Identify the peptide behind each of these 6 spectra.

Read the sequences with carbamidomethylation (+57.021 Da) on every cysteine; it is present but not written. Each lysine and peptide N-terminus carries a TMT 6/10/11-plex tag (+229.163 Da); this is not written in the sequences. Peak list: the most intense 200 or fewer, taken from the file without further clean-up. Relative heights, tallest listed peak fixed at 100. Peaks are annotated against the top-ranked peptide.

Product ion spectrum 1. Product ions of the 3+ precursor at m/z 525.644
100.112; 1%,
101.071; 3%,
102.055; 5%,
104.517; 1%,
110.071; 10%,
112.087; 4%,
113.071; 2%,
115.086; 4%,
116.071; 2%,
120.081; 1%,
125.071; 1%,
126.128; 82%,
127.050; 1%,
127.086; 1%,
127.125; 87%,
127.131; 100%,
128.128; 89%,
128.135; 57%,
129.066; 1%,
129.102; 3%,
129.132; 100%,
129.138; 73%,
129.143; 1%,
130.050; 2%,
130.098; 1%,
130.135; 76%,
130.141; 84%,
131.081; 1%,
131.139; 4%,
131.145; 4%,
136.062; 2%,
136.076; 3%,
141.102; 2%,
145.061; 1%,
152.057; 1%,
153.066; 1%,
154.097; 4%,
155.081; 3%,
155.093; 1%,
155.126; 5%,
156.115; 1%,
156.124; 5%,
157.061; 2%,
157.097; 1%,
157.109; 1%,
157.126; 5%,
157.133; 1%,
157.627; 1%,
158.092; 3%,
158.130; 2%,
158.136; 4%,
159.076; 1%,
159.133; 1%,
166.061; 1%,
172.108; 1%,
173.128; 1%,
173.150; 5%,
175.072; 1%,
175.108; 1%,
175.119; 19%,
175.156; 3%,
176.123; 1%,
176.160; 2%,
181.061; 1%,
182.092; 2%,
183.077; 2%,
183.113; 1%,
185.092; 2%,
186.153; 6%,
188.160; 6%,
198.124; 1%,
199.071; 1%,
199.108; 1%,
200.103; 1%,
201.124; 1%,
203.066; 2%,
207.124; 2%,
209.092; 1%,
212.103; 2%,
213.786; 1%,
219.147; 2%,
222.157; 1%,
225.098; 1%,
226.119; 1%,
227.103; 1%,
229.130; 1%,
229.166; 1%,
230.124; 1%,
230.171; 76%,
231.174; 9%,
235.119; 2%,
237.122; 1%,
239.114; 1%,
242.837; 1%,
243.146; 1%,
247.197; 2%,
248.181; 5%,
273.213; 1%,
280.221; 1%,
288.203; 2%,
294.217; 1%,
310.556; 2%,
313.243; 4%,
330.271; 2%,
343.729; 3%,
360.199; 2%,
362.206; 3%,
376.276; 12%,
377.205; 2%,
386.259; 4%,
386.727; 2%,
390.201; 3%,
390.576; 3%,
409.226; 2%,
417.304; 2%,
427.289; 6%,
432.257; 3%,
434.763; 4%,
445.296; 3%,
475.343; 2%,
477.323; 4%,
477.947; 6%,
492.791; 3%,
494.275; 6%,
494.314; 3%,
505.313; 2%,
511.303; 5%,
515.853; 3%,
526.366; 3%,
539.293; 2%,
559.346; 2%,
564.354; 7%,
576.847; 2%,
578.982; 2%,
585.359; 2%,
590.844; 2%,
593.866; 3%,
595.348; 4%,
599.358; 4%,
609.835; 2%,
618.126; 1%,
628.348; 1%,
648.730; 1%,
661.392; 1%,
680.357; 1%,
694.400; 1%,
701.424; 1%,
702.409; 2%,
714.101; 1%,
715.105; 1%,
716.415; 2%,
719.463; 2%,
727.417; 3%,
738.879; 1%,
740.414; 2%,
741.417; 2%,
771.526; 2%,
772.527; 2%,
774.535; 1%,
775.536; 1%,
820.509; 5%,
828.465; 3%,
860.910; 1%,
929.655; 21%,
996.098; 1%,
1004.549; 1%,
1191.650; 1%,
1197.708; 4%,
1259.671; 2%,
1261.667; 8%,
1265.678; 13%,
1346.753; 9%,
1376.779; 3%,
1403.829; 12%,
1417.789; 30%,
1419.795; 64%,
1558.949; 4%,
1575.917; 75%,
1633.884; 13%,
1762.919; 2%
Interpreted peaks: tag reporter = 126.128; tag reporter = 127.125; tag reporter = 127.131; tag reporter = 128.128; tag reporter = 128.135; tag reporter = 129.132; tag reporter = 129.138; tag reporter = 129.143; tag reporter = 130.135; tag reporter = 130.141; tag reporter = 131.139; tag reporter = 131.145; imm(Y) = 136.076; whole tag = 230.171; whole tag 13C = 231.174; y4^3+ = 243.146; a1 = 362.206; y1 = 376.276; b1 = 390.201; y2 = 477.323; y3 = 564.354; a2 = 719.463; y4 = 727.417; a3 = 820.509; y5 = 828.465
Candidate: CKTYSTK (confidence 0.90)
Calculated mass: 1573.9106 Da; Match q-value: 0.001; Observed mass: 1573.910 Da

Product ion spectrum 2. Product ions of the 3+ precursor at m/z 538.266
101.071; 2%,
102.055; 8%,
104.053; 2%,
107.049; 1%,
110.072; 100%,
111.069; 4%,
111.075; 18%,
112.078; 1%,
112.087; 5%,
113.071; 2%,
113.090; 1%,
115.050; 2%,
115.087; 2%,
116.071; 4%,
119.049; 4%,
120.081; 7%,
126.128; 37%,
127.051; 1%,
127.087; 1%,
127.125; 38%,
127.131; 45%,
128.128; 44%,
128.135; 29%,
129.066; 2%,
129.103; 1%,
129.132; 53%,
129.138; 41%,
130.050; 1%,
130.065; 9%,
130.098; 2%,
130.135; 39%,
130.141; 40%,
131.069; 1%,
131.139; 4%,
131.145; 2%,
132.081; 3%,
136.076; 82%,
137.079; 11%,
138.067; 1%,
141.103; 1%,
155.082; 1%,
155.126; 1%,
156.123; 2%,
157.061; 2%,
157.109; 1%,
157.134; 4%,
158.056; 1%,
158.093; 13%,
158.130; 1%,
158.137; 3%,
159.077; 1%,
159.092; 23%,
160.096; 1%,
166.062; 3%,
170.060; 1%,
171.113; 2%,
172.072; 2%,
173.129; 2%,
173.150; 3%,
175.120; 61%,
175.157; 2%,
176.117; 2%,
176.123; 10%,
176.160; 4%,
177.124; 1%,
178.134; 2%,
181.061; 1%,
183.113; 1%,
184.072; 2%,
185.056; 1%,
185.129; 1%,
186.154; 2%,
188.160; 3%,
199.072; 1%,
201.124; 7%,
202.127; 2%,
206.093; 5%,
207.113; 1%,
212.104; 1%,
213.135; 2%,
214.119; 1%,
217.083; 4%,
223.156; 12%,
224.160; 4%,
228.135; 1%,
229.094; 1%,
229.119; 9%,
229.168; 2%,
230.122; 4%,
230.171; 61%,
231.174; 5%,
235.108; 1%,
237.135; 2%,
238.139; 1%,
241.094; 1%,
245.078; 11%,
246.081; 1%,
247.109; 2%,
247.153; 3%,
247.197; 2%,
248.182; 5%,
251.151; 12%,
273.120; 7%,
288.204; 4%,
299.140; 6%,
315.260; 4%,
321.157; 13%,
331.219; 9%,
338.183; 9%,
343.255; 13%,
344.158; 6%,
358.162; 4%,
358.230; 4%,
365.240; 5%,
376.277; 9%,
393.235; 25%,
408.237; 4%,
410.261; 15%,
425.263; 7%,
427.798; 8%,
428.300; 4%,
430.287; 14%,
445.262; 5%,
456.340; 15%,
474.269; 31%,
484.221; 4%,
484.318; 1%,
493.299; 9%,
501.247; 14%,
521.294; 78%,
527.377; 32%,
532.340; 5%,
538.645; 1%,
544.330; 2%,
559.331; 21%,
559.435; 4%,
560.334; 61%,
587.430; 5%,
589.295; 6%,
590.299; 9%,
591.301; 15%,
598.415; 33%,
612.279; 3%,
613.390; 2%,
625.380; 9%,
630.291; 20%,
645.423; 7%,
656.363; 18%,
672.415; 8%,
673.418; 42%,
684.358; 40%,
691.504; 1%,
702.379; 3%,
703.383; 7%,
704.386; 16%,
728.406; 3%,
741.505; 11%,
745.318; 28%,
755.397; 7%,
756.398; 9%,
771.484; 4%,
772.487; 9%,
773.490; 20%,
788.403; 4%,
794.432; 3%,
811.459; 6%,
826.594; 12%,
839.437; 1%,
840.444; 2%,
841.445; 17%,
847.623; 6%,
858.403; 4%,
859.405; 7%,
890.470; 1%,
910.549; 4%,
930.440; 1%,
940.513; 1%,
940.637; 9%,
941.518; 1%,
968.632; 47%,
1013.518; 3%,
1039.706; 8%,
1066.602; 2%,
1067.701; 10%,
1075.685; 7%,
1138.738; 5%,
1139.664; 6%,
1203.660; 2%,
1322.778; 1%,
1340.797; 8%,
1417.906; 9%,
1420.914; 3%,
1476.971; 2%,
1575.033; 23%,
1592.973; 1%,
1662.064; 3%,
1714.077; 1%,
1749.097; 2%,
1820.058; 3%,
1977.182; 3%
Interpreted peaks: imm(Q) = 101.071; imm(E) = 102.055; imm(R-NH3) = 112.087; imm(R-NH3) 13C = 113.090; tag reporter = 126.128; tag reporter = 127.125; tag reporter = 127.131; tag reporter = 128.128; tag reporter = 128.135; tag reporter = 129.132; tag reporter = 129.138; tag reporter = 130.135; tag reporter = 130.141; tag reporter = 131.139; tag reporter = 131.145; imm(Y) = 136.076; imm(Y) 13C = 137.079; y1-H2O = 157.109; y1-NH3 = 158.093; y1 = 175.120; y1 13C = 176.123; whole tag = 230.171; whole tag 13C = 231.174; y2-NH3 = 321.157; y2 = 338.183; internal IDE = 358.162; a1 = 365.240; b1 = 393.235; y3-NH3 = 484.221; a2 = 493.299; y3 = 501.247; b2 = 521.294; y4-H2O = 612.279; y4 = 630.291; a3 = 656.363; b3 = 684.358; y5 = 745.318; b4 = 755.397; y6 = 858.403
Candidate: YQYAIDEYYR (confidence 0.99)
Calculated mass: 1611.7772 Da; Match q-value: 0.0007; Observed mass: 1611.776 Da

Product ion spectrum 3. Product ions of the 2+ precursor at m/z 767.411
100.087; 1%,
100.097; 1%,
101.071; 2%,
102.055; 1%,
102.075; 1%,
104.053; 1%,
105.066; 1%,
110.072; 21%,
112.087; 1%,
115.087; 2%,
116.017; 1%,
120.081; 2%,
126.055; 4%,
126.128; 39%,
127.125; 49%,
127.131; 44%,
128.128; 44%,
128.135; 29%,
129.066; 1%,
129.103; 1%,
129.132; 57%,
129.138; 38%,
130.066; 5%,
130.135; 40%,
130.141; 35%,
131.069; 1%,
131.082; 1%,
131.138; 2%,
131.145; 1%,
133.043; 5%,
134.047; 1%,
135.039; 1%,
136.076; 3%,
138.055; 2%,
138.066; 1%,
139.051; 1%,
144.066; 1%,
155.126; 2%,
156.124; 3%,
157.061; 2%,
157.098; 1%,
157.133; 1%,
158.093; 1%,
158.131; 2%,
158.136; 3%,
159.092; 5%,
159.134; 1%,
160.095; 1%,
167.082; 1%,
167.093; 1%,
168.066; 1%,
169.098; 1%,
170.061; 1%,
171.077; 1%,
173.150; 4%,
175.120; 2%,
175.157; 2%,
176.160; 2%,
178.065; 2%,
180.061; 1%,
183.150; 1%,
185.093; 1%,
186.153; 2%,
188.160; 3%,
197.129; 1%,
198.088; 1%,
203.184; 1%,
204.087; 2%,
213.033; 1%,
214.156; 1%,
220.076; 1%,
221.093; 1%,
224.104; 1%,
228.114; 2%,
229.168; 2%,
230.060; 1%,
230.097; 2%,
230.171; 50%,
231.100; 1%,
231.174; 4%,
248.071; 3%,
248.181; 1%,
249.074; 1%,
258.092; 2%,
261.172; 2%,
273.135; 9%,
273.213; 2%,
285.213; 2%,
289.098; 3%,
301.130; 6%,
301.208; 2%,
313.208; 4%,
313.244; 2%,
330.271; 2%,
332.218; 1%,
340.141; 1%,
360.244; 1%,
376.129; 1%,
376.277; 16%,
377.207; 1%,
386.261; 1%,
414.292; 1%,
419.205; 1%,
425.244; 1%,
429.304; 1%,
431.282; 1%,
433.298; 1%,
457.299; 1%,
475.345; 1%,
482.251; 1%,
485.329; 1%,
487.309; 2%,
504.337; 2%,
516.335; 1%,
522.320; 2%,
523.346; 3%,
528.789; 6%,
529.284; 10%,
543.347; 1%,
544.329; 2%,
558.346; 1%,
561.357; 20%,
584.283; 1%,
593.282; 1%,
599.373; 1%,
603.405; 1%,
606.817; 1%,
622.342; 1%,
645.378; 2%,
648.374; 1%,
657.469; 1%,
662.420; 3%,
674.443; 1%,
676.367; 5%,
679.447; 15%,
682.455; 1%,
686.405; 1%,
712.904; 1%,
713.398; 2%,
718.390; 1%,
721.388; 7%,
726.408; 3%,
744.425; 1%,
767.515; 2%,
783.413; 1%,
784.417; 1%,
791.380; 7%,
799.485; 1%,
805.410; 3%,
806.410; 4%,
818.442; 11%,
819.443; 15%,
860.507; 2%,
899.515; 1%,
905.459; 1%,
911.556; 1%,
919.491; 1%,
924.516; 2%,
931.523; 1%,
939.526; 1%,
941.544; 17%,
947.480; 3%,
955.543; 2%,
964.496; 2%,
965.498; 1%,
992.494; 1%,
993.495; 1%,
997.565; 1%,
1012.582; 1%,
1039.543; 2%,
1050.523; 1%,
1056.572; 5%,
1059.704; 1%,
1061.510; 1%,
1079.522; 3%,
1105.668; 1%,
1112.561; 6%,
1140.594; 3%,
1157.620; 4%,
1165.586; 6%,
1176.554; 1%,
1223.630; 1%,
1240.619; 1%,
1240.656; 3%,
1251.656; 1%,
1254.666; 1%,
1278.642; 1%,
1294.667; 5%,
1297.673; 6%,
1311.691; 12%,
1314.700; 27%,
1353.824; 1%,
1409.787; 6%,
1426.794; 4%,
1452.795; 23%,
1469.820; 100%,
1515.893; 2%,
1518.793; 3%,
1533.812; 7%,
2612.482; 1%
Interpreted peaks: imm(M) = 104.053; imm(R-NH3) = 112.087; imm(F) = 120.081; tag reporter = 126.128; tag reporter = 127.125; tag reporter = 127.131; tag reporter = 128.128; tag reporter = 128.135; tag reporter = 129.132; tag reporter = 129.138; tag reporter = 130.135; tag reporter = 130.141; tag reporter = 131.138; tag reporter = 131.145; whole tag = 230.171; whole tag 13C = 231.174; y1 = 376.277; b1 = 377.207; y2 = 523.346; y6^2+ = 528.789; b3-CH4SO = 529.284; b3 = 593.282; y3-NH3 = 662.420; y3 = 679.447; b5-CH4SO = 791.380; y5-NH3 = 924.516; y5 = 941.544; b6-CH4SO = 947.480; y6-NH3 = 1039.543; y6 = 1056.572; y7-NH3 = 1140.594; y7 = 1157.620; precursor = 1533.812
Candidate: M(ox)TDFDRFK (confidence 0.90)
Calculated mass: 1532.8063 Da; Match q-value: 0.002; Observed mass: 1532.807 Da

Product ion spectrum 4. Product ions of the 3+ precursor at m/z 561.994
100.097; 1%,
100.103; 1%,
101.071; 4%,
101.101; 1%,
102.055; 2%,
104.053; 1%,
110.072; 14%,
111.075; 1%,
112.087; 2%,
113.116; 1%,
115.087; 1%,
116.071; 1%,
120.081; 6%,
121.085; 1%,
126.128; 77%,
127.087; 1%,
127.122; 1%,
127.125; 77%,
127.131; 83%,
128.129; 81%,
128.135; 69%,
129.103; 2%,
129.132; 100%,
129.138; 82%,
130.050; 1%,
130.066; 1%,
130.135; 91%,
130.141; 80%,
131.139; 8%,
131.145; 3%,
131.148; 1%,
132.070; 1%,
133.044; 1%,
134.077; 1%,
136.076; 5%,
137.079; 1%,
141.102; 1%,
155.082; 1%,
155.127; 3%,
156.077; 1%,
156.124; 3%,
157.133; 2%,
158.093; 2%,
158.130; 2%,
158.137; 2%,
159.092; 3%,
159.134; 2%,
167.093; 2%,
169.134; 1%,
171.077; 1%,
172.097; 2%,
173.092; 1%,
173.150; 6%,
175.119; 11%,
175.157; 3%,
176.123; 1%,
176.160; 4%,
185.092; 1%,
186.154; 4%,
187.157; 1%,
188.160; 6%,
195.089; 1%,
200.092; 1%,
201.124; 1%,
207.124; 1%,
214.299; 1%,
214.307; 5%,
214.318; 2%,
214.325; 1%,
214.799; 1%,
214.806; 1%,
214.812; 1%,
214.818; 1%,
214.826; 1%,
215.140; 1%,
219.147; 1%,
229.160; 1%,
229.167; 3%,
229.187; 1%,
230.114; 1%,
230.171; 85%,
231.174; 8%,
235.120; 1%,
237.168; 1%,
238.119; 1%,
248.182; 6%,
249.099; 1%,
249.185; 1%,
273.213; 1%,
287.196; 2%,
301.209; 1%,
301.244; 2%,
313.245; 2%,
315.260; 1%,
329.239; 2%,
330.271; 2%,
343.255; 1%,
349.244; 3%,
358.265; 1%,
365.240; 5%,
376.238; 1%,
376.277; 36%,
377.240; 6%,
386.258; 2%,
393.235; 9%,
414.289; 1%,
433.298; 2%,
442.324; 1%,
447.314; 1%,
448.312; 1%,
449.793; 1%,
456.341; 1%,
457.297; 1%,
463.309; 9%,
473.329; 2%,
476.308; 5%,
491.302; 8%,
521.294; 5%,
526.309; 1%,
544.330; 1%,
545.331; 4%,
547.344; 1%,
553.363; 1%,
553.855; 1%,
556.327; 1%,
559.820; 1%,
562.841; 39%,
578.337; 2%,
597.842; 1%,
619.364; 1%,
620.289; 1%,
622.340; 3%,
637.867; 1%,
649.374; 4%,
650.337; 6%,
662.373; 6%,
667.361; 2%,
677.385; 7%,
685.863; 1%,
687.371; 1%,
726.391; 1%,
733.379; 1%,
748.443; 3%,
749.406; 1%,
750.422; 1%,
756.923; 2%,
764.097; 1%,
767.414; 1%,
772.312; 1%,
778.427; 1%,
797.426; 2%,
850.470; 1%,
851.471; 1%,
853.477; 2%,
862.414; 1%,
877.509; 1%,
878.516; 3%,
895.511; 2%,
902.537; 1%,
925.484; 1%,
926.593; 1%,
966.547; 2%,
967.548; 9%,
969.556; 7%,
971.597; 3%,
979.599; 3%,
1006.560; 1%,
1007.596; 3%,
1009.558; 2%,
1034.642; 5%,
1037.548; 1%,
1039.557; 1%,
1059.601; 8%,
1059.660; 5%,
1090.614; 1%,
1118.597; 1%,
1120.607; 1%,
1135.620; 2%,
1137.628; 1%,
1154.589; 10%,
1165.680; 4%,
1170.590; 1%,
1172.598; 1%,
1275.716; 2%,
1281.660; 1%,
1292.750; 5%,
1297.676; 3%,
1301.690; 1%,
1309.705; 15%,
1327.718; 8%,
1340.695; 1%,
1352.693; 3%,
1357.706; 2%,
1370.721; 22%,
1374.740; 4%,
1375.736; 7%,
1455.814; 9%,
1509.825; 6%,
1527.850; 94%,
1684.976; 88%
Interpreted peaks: imm(Q) = 101.071; imm(E) = 102.055; tag reporter = 126.128; tag reporter = 127.122; tag reporter = 127.125; tag reporter = 127.131; tag reporter = 128.129; tag reporter = 128.135; tag reporter = 129.132; tag reporter = 129.138; tag reporter = 130.135; tag reporter = 130.141; tag reporter = 131.139; tag reporter = 131.145; tag reporter = 131.148; imm(Y) = 136.076; imm(Y) 13C = 137.079; imm(W) = 159.092; whole tag = 230.171; whole tag 13C = 231.174; y1-H2O = 358.265; a1 = 365.240; y1 = 376.277; b1 = 393.235; y2 = 491.302; b2 = 521.294; a3 = 622.340; y6-NH3^2+ = 637.867; b3 = 650.337; y3 = 677.385; a4 = 979.599; b4 = 1007.596; y4 = 1034.642
Candidate: YQEKWDK (confidence 0.90)
Calculated mass: 1682.9600 Da; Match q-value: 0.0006; Observed mass: 1682.960 Da

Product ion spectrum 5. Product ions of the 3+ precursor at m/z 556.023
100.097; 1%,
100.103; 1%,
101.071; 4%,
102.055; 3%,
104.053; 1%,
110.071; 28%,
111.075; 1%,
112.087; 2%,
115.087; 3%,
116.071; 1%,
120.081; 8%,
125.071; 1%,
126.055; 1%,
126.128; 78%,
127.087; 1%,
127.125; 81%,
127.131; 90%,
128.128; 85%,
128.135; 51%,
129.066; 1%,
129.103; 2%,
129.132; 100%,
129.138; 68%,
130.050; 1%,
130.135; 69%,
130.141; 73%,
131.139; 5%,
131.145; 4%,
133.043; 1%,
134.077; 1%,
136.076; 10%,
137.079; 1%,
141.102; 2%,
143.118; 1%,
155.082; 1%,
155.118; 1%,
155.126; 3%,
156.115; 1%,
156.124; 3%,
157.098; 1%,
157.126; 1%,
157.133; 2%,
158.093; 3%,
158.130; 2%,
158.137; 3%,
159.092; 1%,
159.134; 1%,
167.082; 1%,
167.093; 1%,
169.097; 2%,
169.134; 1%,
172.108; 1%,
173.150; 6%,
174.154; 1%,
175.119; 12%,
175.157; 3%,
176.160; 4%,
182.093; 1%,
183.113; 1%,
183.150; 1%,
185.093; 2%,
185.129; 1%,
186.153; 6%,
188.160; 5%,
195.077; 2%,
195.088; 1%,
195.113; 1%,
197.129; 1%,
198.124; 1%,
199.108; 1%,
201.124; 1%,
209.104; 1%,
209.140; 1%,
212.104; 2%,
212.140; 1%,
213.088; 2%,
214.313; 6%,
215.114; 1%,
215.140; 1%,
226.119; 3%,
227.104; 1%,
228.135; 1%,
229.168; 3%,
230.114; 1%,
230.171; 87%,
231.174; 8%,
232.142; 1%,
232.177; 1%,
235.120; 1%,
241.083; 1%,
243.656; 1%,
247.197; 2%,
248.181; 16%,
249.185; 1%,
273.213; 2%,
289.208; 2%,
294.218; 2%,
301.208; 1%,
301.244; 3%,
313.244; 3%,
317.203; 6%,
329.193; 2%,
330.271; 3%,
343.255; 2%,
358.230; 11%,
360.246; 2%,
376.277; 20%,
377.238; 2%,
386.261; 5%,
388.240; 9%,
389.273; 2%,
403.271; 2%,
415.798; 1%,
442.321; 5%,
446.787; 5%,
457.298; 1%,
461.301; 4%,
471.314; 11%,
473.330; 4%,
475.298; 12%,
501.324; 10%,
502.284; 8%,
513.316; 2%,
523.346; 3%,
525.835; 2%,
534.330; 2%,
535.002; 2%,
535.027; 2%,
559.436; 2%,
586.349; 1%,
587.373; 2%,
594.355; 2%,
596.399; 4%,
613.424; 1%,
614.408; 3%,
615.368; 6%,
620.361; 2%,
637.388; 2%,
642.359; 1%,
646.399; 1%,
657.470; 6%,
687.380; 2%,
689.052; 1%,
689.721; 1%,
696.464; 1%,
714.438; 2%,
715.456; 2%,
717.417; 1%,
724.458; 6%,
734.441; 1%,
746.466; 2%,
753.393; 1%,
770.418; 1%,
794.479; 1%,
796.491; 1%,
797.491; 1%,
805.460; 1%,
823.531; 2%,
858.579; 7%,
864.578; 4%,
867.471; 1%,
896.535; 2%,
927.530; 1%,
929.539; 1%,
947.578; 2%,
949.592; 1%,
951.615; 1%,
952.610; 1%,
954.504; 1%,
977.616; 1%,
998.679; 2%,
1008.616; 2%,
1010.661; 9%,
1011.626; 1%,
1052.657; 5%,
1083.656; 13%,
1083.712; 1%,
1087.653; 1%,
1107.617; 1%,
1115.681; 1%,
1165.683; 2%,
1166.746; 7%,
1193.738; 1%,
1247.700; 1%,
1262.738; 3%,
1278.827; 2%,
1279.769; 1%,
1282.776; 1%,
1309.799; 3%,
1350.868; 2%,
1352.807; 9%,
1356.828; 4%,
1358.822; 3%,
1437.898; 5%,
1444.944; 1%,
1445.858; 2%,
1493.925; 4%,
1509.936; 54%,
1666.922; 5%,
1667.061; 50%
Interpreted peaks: imm(M) = 104.053; tag reporter = 126.128; tag reporter = 127.125; tag reporter = 127.131; tag reporter = 128.128; tag reporter = 128.135; tag reporter = 129.132; tag reporter = 129.138; tag reporter = 130.135; tag reporter = 130.141; tag reporter = 131.139; tag reporter = 131.145; whole tag = 230.171; whole tag 13C = 231.174; whole tag 13C2 = 232.177; a1 = 289.208; b1 = 317.203; a2 = 360.246; y1 = 376.277; b2 = 388.240; a3 = 473.330; b3 = 501.324; b4-H2O = 596.399; b4 = 614.408; b8-NH3^2+ = 637.388; b5 = 715.456; y3 = 864.578; y4 = 951.615; y4 13C = 952.610; y5 = 1052.657; y7 = 1278.827
Candidate: SAILTSMKK (confidence 0.90)
Calculated mass: 1665.0467 Da; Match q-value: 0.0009; Observed mass: 1665.047 Da

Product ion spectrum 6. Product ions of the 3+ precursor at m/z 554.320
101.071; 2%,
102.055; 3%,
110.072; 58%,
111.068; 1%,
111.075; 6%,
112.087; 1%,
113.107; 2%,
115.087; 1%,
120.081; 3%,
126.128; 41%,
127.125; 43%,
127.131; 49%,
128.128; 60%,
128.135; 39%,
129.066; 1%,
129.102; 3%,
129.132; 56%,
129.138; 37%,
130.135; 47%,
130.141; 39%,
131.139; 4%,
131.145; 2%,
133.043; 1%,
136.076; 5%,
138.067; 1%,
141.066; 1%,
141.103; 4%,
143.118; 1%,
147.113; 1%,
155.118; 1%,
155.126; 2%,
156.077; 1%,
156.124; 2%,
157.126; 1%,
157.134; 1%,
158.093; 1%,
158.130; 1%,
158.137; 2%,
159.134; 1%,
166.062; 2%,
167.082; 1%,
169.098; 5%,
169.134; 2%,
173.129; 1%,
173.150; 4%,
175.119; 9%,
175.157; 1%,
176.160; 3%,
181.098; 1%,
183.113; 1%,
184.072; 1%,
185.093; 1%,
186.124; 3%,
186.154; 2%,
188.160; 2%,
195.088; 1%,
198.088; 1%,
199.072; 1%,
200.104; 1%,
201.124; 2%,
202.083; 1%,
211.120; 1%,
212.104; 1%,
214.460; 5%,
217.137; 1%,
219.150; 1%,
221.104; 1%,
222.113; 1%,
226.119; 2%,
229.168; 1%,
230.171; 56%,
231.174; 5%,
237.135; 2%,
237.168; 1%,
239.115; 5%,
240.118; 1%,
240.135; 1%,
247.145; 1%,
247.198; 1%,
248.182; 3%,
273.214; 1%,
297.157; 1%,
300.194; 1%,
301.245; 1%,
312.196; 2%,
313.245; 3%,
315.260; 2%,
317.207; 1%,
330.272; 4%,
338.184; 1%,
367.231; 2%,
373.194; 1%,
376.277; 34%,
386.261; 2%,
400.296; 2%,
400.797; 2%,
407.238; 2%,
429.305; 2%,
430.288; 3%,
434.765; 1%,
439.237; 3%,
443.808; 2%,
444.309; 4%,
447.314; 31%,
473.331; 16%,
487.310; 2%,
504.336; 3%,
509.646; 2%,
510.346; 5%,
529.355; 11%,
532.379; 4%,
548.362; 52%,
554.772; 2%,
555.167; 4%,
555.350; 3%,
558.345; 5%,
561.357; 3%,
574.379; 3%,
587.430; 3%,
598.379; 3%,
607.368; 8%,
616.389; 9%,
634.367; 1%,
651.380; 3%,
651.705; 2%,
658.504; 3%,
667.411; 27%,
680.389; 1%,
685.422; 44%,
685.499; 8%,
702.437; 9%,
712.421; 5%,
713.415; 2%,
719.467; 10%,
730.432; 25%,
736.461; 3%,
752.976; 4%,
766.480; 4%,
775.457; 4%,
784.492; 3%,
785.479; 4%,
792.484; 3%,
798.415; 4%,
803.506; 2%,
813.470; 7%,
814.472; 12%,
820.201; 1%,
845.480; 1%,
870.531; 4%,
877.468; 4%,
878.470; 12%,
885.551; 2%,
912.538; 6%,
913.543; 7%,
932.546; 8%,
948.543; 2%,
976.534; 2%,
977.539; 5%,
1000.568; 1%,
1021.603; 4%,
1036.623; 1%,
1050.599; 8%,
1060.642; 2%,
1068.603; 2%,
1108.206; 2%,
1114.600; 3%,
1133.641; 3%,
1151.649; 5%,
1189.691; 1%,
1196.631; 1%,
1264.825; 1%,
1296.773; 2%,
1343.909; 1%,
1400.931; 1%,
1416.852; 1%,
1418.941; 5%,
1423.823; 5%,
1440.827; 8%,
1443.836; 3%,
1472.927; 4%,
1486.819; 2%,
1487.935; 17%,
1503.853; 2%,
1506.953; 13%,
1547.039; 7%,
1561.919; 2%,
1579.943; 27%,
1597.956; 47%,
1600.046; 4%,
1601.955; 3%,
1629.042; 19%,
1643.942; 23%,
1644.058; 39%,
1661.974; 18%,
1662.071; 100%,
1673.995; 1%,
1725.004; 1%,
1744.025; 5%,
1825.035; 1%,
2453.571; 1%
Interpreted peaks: imm(H) = 110.072; imm(H) 13C = 111.075; tag reporter = 126.128; tag reporter = 127.125; tag reporter = 127.131; tag reporter = 128.128; tag reporter = 128.135; tag reporter = 129.132; tag reporter = 129.138; tag reporter = 130.135; tag reporter = 130.141; tag reporter = 131.139; tag reporter = 131.145; whole tag = 230.171; whole tag 13C = 231.174; a1 = 315.260; internal VHT = 338.184; y1 = 376.277; y2-H2O = 429.305; b2 = 430.288; y2 = 447.314; b3 = 529.355; y3 = 548.362; b4-H2O = 598.379; b4 = 616.389; y4-H2O = 667.411; y4 = 685.422; a5 = 702.437; b5-H2O = 712.421; b5 = 730.432; y5-H2O = 766.480; y5 = 784.492; b6-CH4SO = 813.470; b6 = 877.468; b7-CH4SO = 912.538; a7 = 948.543; b7 = 976.534; y8-CH4SO = 1068.603; y8-H2O = 1114.600; b9-H2O = 1196.631
Candidate: LSVSNM(ox)VHTAK (confidence 0.99)
Calculated mass: 1659.9384 Da; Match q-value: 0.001; Observed mass: 1659.938 Da

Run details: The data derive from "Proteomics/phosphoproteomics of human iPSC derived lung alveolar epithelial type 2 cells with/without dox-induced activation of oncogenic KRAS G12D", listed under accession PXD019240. The sample was sourced from Homo sapiens. The proteins had been digested by trypsin. Instrument for these spectra: Q Exactive HF-X. Where isotope peaks gave a fragment's charge, it was converted to its singly charged m/z.